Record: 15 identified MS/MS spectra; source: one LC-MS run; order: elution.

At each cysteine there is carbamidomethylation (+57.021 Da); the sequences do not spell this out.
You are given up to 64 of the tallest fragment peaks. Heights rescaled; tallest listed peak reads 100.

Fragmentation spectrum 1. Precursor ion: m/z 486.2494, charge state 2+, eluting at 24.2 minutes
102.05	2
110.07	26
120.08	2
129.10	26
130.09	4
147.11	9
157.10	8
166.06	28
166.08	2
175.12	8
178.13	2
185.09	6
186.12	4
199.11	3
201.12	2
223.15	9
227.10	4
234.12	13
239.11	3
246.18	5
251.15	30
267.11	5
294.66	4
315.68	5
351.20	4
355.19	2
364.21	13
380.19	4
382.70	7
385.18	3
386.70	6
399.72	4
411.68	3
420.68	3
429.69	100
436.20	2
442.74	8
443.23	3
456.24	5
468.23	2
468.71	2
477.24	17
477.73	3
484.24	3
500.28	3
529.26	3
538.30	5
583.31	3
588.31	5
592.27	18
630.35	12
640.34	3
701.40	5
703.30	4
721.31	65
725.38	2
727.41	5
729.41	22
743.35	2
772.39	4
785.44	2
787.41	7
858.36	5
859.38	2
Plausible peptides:
* SPFEQHVK (very strong)
Calculated monoisotopic mass: 970.4872 Da; Precursor error: -3.1 ppm
Peaks accounted for: y1 (147.11) | y2 (246.18) | y5 (640.34) | y6 (787.41) | y7^2 (442.74) | b2 (185.09) | y1-H2O (129.10) | y1-NH3 (130.09) | a2 (157.10) | Imm-E (102.05) | Imm-H (110.07) | Imm-F (120.08)

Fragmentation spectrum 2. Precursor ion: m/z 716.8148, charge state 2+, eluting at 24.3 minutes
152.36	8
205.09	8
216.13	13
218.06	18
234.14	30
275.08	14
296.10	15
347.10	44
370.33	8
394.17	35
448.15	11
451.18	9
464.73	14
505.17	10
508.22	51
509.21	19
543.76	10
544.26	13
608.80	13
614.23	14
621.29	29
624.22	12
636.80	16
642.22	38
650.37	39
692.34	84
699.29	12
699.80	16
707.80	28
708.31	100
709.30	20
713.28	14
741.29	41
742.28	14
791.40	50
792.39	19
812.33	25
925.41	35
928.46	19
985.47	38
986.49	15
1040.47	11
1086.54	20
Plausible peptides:
* CGETGHVAINCSK (very strong)
Calculated monoisotopic mass: 1431.6235 Da; Precursor error: -5.9 ppm
Peaks accounted for: y2 (234.14) | y3 (394.17) | y4 (508.22) | y5 (621.29) | y6 (692.34) | y7 (791.40) | y8 (928.46) | y8^2 (464.73) | y9 (985.47) | y10 (1086.54) | y10^2 (543.76) | y12^2 (636.80) | b2 (218.06) | b3 (347.10) | b4 (448.15) | b5 (505.17) | b6 (642.22) | b7 (741.29) | b8 (812.33) | b9 (925.41) | y2-H2O (216.13) | b6-H2O (624.22) | a6 (614.23) | prec-H2O^2 (707.80) | prec-NH3^2 (708.31) | int. NC (275.08)

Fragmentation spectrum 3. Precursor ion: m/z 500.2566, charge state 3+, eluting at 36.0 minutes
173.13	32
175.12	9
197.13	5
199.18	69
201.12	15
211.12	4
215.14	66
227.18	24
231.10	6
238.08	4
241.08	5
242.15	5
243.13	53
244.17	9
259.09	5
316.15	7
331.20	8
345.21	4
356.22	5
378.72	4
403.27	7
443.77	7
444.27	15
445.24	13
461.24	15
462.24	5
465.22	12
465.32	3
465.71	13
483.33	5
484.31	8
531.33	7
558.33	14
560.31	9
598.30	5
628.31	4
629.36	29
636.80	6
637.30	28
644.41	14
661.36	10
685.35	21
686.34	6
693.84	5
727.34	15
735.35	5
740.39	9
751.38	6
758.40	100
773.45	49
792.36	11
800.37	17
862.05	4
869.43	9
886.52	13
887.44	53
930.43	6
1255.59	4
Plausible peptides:
* LLTEIHGGAGGSSSGR (strong)
Calculated monoisotopic mass: 1497.7536 Da; Precursor error: -3.7 ppm
Peaks accounted for: y1 (175.12) | y9 (735.35) | y10 (792.36) | y11^2 (465.22) | y14^2 (636.80) | b2 (227.18) | y14-NH3 (1255.59) | a2 (199.18) | y11^2 13C (465.71)
Probably co-isolated: IEEALNSPK (2+, m/z 500.77): b2 (243.13) | y2 (244.17) | y3 (331.20) | y4 (445.24) | y5 (558.33) | y6 (629.36) | y7 (758.40)

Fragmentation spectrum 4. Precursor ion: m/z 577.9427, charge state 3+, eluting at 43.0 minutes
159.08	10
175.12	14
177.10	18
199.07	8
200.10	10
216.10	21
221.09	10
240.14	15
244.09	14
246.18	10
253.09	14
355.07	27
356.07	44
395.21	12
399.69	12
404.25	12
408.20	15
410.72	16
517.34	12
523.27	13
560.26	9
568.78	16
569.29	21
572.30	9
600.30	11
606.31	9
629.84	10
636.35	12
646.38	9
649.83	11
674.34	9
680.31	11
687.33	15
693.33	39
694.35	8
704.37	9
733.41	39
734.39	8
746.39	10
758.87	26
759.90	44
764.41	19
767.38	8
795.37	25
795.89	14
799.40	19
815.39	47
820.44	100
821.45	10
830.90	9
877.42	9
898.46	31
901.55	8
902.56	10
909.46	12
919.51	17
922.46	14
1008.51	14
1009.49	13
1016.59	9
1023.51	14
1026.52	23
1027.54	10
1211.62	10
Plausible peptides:
* AAGFSSSTTSTSWEGKK (strong)
Calculated monoisotopic mass: 1730.8111 Da; Precursor error: -2.8 ppm; Protein match: ATP-dependent RNA helicase DHX29 (DHX29, A0A061IH80)
Peaks accounted for: y6 (734.39) | y8 (922.46) | y9 (1023.51) | y11 (1211.62) | y11^2 (606.31) | y12^2 (649.83) | y13^2 (693.33) | y15^2 (795.37) | y16^2 (830.90) | b3 (200.10)
Probably co-isolated: SQDKLDQVSSEIKEK (3+, m/z 578.63): b2 (216.10) | y3 (404.25) | y4 (517.34) | b5 (572.30) | y5 (646.38) | b6 (687.33) | y6 (733.41) | b7 (815.39)

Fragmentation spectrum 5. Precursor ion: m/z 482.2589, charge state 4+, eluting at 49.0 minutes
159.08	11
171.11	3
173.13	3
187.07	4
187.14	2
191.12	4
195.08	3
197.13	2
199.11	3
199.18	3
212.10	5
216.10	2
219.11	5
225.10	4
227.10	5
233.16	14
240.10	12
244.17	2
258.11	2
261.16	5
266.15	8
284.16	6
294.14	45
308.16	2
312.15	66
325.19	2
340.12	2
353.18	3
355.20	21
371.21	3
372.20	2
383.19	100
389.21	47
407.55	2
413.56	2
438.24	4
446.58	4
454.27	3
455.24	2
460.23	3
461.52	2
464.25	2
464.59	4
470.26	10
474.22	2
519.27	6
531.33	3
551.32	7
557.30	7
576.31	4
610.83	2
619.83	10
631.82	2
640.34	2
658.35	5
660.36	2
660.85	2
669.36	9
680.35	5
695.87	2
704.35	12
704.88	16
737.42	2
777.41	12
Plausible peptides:
* EQLFAVSHDKLTSVSHK (strong)
Calculated monoisotopic mass: 1925.0007 Da; Precursor error: +3.0 ppm
Peaks accounted for: y3 (371.21) | y5 (557.30) | y6 (658.35) | y10^2 (576.31) | y11^2 (619.83) | y11^3 (413.56) | y12^2 (669.36) | y12^3 (446.58) | y13^2 (704.88) | y13^3 (470.26) | b2 (258.11) | b14^3 (519.27) | y6-H2O (640.34) | y11-H2O^2 (610.83) | y12-H2O^2 (660.36) | y12-NH3^2 (660.85) | y13-H2O^2 (695.87) | b2-H2O (240.10) | b3-H2O (353.18)

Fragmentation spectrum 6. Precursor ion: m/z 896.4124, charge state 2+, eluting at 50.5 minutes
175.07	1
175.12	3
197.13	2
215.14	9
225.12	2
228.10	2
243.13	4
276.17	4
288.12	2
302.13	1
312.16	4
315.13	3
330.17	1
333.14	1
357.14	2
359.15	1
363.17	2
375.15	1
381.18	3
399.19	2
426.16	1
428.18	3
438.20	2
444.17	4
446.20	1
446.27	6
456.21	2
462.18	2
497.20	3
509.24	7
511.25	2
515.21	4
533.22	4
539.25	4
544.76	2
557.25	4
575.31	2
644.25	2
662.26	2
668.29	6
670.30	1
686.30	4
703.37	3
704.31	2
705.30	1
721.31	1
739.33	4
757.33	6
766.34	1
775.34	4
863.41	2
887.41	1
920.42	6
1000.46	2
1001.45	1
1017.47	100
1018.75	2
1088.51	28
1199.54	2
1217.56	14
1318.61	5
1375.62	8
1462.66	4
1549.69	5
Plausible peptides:
* ELSSGTEAPGCQEGLTR (very strong)
Calculated monoisotopic mass: 1790.8105 Da; Precursor error: -0.1 ppm
Peaks accounted for: y1 (175.12) | y2 (276.17) | y4 (446.27) | y5 (575.31) | y6 (703.37) | y7 (863.41) | y8 (920.42) | y9 (1017.47) | y9^2 (509.24) | y10 (1088.51) | y10^2 (544.76) | y11 (1217.56) | y12 (1318.61) | y13 (1375.62) | y14 (1462.66) | y15 (1549.69) | b2 (243.13) | b3 (330.17) | b7 (704.31) | b8 (775.34) | y9-NH3 (1000.46) | y11-H2O (1199.54) | y15-H2O^2 (766.34) | b2-H2O (225.12) | b3-H2O (312.16) | b4-H2O (399.19) | b5-H2O (456.21) | b7-H2O (686.30) | b8-H2O (757.33) | a2 (215.14) | prec-H2O^2 (887.41) | int. SS (175.07) | int. GTE (288.12) | int. TEA (302.13) | int. QEG (315.13) | int. SSGT (333.14) | int. GTEA (359.15) | int. SGTE (375.15)

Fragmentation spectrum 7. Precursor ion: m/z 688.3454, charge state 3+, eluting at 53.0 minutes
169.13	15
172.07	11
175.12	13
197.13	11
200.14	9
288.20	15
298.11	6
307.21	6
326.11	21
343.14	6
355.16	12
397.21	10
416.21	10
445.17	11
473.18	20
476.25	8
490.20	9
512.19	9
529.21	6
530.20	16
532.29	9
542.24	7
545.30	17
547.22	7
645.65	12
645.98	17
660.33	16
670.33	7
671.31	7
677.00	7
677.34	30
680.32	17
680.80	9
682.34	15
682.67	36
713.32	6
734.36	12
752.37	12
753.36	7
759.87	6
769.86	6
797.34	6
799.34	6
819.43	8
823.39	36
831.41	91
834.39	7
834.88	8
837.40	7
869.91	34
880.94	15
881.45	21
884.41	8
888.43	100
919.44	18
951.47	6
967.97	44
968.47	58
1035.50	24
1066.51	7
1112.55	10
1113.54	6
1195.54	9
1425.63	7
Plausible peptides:
* KPVAELTEEDKYDQELR (very strong)
Calculated monoisotopic mass: 2062.0219 Da; Precursor error: -3.6 ppm; Protein match: Small ribosomal subunit protein uS7m (Mrps7, A0A8C2MSR5)
Peaks accounted for: y1 (175.12) | y2 (288.20) | y4 (545.30) | y5 (660.33) | y6 (823.39) | y7 (951.47) | y7^2 (476.25) | y8 (1066.51) | y9 (1195.54) | y11 (1425.63) | y11^2 (713.32) | y12^2 (769.86) | y13^2 (834.39) | y14^2 (869.91) | y15^2 (919.44) | y16^2 (967.97) | y16^3 (645.65) | b10 (1112.55) | b13^2 (759.87) | b15^2 (888.43) | b3-H2O (307.21) | prec-H2O^3 (682.34) | prec-NH3^3 (682.67) | int. PV-CO (169.13) | int. PV (197.13) | int. PVAE (397.21) | y16^3 13C (645.98) | y16^2 13C (968.47)
Probably co-isolated: GGGGNFGPGPGSNFR (2+, m/z 689.32): b3 (172.07) | b5 (343.14) | b6 (490.20) | b7 (547.22) | y6 (677.34) | y7 (734.36) | y8 (831.41) | y10 (1035.50)

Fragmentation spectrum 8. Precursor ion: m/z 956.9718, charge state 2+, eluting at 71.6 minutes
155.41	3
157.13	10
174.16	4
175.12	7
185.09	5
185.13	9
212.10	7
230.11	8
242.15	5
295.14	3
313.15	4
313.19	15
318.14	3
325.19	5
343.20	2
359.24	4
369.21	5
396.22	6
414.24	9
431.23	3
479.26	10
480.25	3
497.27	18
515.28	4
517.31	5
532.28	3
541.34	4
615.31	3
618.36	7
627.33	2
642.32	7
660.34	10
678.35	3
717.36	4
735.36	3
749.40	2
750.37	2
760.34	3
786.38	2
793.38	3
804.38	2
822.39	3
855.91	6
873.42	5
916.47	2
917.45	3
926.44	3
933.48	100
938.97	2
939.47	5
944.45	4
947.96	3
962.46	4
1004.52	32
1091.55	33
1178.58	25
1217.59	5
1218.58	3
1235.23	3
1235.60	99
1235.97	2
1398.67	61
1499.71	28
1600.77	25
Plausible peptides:
* ALQTTYGSSAPSMTSAALR (very strong)
Calculated monoisotopic mass: 1911.9360 Da; Precursor error: -3.6 ppm
Peaks accounted for: y1 (175.12) | y3 (359.24) | y5 (517.31) | y6 (618.36) | y7 (749.40) | y9 (933.48) | y10 (1004.52) | y11 (1091.55) | y12 (1178.58) | y13 (1235.60) | y14 (1398.67) | y15 (1499.71) | y15^2 (750.37) | y16 (1600.77) | b2 (185.13) | b3 (313.19) | b4 (414.24) | b5 (515.28) | b6 (678.35) | b7 (735.36) | b8 (822.39) | y9-NH3 (916.47) | y13-H2O (1217.59) | y13-NH3 (1218.58) | y17-H2O^2 (855.91) | b4-H2O (396.22) | b5-H2O (497.27) | b6-H2O (660.34) | b7-H2O (717.36) | b8-H2O (804.38) | b10-H2O (962.46) | a2 (157.13) | prec-H2O^2 (947.96) | int. PS (185.09) | int. QT-H2O (212.10) | int. QT (230.11) | int. LQ (242.15) | int. LQT-H2O (325.19) | int. LQT (343.20)

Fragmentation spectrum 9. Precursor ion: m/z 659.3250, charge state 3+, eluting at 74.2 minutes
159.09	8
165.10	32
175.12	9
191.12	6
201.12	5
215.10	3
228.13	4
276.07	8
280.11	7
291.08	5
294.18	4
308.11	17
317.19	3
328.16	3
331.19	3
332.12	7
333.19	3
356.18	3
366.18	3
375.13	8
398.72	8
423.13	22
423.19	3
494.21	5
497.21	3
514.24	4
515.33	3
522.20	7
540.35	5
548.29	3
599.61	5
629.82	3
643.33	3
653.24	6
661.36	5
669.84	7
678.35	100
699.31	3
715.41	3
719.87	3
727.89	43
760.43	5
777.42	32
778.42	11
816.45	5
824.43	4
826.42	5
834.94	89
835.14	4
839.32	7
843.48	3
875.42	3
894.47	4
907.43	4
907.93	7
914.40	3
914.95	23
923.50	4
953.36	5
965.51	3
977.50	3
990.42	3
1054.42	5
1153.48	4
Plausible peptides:
* FCDVVPGRNDTAENLLR (very strong)
Calculated monoisotopic mass: 1974.9582 Da; Precursor error: -2.5 ppm
Peaks accounted for: y1 (175.12) | y4 (515.33) | y6 (715.41) | y7 (816.45) | y12^2 (678.35) | y13^2 (727.89) | y14^2 (777.42) | y15^2 (834.94) | y16^2 (914.95) | b2 (308.11) | b3 (423.13) | b4 (522.20) | y12-NH3^2 (669.84) | y15-NH3^2 (826.42) | b9-H2O^2 (514.24) | a2 (280.11) | a4 (494.21) | int. DV (215.10) | int. NL (228.13) | int. CD (276.07) | int. CDV (375.13)
Probably co-isolated: YPIEHGIITNWDDM[Oxidation]EK (3+, m/z 659.64): y5 (653.24) | y6 (839.32) | b8 (923.50) | y7 (953.36)

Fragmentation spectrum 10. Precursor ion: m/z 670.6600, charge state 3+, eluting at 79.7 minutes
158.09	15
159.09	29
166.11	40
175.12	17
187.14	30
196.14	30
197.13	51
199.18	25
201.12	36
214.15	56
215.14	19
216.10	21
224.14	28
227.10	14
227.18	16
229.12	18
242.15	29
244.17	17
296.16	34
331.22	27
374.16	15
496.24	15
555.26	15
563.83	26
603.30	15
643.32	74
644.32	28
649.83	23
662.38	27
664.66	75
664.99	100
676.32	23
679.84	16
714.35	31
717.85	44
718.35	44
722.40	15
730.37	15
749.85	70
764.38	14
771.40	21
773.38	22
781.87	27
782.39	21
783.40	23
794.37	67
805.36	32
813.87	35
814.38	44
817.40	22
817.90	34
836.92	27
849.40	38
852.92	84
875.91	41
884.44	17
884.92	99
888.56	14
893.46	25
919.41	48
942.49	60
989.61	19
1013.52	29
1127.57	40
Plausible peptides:
* QLAAQFM[Oxidation]NVSLSEEDRR (very strong)
Calculated monoisotopic mass: 2008.9636 Da; Precursor error: -2.7 ppm
Peaks accounted for: y1 (175.12) | y2 (331.22) | y2^2 (166.11) | y8^2 (496.24) | y11^2 (676.32) | y12^2 (749.85) | y13^2 (813.87) | y14^2 (849.40) | y15^2 (884.92) | b2 (242.15) | y1-NH3 (158.09) | y11-CH4SO^2 (644.32) | y12-CH4SO^2 (717.85) | y13-NH3^2 (805.36) | y14-CH4SO^2 (817.40) | y15-CH4SO^2 (852.92) | y15-H2O^2 (875.91) | b2-H2O (224.14) | b3-NH3 (296.16) | a2 (214.15) | prec-H2O^3 (664.66) | prec-NH3^3 (664.99) | y12-CH4SO^2 13C (718.35)

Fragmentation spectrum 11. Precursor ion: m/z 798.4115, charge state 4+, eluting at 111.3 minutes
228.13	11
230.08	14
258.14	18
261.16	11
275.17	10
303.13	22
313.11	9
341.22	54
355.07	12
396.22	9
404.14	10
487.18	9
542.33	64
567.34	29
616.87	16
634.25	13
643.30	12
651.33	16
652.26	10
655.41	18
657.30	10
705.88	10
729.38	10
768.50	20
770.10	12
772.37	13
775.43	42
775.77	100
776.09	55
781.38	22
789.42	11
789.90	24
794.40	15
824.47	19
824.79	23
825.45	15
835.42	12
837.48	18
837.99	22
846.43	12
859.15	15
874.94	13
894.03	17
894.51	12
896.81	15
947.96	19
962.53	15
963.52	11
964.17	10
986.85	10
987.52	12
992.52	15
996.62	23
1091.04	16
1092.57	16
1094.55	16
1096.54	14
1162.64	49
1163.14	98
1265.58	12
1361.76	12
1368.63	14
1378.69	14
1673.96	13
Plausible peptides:
* SQSSNDTFPTAMHIAAAVEVHEVLLPGLQK (strong)
Calculated monoisotopic mass: 3189.6128 Da; Precursor error: +1.3 ppm
Peaks accounted for: y2 (275.17) | y5 (542.33) | y6 (655.41) | y7 (768.50) | y9 (996.62) | y10^2 (567.34) | y11^2 (616.87) | y12 (1361.76) | y16 (1673.96) | y16^2 (837.48) | y17^2 (894.03) | y22^2 (1162.64) | y22^3 (775.43) | y23^3 (824.47) | y27^3 (963.52) | y28^3 (992.52) | b3 (303.13) | y2-NH3 (258.14) | b5-NH3 (487.18) | int. PGLQ (396.22) | int. SSND (404.14) | int. PTAMHI (651.33) | y22^3 13C (775.77) | y22^2 13C (1163.14)

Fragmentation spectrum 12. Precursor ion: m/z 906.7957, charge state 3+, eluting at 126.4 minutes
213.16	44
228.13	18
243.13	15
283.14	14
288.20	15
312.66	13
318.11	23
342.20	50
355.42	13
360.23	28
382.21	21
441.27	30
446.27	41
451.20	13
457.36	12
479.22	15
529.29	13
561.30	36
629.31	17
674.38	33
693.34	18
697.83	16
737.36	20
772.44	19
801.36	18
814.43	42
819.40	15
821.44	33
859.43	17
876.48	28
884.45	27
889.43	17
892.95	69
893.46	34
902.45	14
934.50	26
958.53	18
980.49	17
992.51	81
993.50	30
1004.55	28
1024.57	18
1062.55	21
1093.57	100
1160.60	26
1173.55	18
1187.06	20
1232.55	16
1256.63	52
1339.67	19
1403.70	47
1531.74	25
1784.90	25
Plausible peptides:
* VLEVYTTQPGVQFYTGNFLDGTLR (very strong)
Calculated monoisotopic mass: 2717.3701 Da; Precursor error: -1.8 ppm; Protein match: Aldose 1-epimerase (Galm, G3HSZ6)
Peaks accounted for: y2 (288.20) | y4 (446.27) | y5 (561.30) | y6 (674.38) | y7 (821.44) | y9 (992.51) | y10 (1093.57) | y11 (1256.63) | y12 (1403.70) | y13 (1531.74) | y16 (1784.90) | y16^2 (892.95) | b2 (213.16) | b3 (342.20) | b4 (441.27) | b8 (934.50) | y12-H2O^2 (693.34) | y16-NH3^2 (884.45) | int. VQ (228.13) | int. LE (243.13) | int. QPG (283.14) | int. QPGV (382.21)

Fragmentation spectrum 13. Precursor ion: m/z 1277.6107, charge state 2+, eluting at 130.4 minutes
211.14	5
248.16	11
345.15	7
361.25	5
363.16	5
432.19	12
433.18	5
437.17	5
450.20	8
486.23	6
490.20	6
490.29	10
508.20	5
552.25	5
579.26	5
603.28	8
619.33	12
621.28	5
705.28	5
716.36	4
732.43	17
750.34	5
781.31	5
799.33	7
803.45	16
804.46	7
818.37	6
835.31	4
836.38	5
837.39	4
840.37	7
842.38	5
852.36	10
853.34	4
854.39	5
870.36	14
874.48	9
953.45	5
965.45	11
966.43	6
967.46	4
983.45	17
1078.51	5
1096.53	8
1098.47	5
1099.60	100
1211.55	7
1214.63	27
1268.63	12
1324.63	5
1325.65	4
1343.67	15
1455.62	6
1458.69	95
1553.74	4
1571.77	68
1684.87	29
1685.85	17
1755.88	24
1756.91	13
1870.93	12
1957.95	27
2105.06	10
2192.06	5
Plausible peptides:
* FSQSFSDALIDEDPQAALEELTK (very strong)
Calculated monoisotopic mass: 2553.2122 Da; Precursor error: -2.1 ppm; Protein match: Protein SGT1 homolog (Sugt1, A0A8C2MWC2)
Peaks accounted for: y2 (248.16) | y3 (361.25) | y4 (490.29) | y5 (619.33) | y7 (803.45) | y8 (874.48) | y10 (1099.60) | y11 (1214.63) | y12 (1343.67) | y13 (1458.69) | y14 (1571.77) | y15 (1684.87) | y16 (1755.88) | y17 (1870.93) | y18 (1957.95) | y19 (2105.06) | y20 (2192.06) | b3 (363.16) | b4 (450.20) | b7 (799.33) | b8 (870.36) | b9 (983.45) | b10 (1096.53) | b11 (1211.55) | b13 (1455.62) | y12-H2O (1325.65) | b3-H2O (345.15) | b4-H2O (432.19) | b4-NH3 (433.18) | b5-H2O (579.26) | b7-H2O (781.31) | b8-H2O (852.36) | b8-NH3 (853.34) | b9-H2O (965.45) | b9-NH3 (966.43) | b10-H2O (1078.51) | prec-H2O^2 (1268.63)

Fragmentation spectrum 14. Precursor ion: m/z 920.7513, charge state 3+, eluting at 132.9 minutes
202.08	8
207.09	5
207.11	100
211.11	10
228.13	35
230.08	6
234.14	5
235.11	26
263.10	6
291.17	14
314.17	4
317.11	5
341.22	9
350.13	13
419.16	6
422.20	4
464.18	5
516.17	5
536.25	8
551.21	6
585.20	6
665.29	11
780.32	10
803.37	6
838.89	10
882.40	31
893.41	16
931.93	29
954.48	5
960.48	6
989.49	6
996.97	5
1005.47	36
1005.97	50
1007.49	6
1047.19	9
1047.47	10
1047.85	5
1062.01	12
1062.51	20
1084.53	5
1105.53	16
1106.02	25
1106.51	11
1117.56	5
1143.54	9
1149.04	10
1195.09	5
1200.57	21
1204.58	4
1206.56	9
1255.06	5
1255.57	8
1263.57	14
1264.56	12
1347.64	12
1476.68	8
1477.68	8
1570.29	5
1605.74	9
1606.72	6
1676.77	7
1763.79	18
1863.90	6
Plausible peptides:
* SFDNSSLFVSAEEFGHLLDENMGSK (very strong)
Calculated monoisotopic mass: 2759.2385 Da; Precursor error: -2.3 ppm; Protein match: CCAAT/enhancer-binding protein zeta (Cebpz, G3HX93)
Peaks accounted for: y2 (234.14) | y3 (291.17) | y4 (422.20) | y5 (536.25) | y6 (665.29) | y7 (780.32) | y8 (893.41) | y10 (1143.54) | y11 (1200.57) | y12 (1347.64) | y13 (1476.68) | y14 (1605.74) | y14^2 (803.37) | y15 (1676.77) | y15^2 (838.89) | y16 (1763.79) | y16^2 (882.40) | y17^2 (931.93) | y18^2 (1005.47) | y19^2 (1062.01) | y20^2 (1105.53) | y21^2 (1149.04) | y23^2 (1263.57) | b2 (235.11) | b3 (350.13) | b4 (464.18) | b5 (551.21) | y18-NH3^2 (996.97) | b23-H2O^2 (1255.06) | a2 (207.11) | int. NS (202.08) | int. DN (230.08) | int. FD (263.10) | int. DNS (317.11) | y18^2 13C (1005.97) | y19^2 13C (1062.51) | y20^2 13C (1106.02) | b23-H2O^2 13C (1255.57) | y13 13C (1477.68)

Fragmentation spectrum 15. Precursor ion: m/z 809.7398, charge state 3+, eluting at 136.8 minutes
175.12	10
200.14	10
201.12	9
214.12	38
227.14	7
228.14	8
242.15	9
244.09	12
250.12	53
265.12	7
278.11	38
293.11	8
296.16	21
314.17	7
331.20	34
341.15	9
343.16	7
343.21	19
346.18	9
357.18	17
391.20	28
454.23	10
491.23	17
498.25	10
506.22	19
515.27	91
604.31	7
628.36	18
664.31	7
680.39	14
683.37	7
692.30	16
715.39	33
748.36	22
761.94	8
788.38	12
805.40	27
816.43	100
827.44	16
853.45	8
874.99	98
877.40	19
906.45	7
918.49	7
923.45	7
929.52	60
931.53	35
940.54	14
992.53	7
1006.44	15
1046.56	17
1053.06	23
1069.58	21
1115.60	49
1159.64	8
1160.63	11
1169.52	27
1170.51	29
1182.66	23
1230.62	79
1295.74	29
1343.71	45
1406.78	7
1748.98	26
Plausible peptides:
* LSYVDQVLQLVYEEGSLCPSK (very strong)
Calculated monoisotopic mass: 2426.2039 Da; Precursor error: -2.6 ppm
Peaks accounted for: y3 (331.20) | y4 (491.23) | y5 (604.31) | y6^2 (346.18) | y7 (748.36) | y8 (877.40) | y9 (1006.44) | y10 (1169.52) | b2 (201.12) | b7 (805.40) | b8 (918.49) | b9 (1046.56) | b10 (1159.64) | y3-NH3 (314.17) | b7-NH3 (788.38) | b10 13C (1160.63)

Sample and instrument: Sample origin: Cricetulus griseus. Sample details: strain: CHO-K1 (monoclonal antibody producing); material: cells; medium: SFM-II; treatment: 37 °C (no shift). The peptides come from proteins digested with trypsin. Instrument: Orbitrap Eclipse (fragmentation by HCD).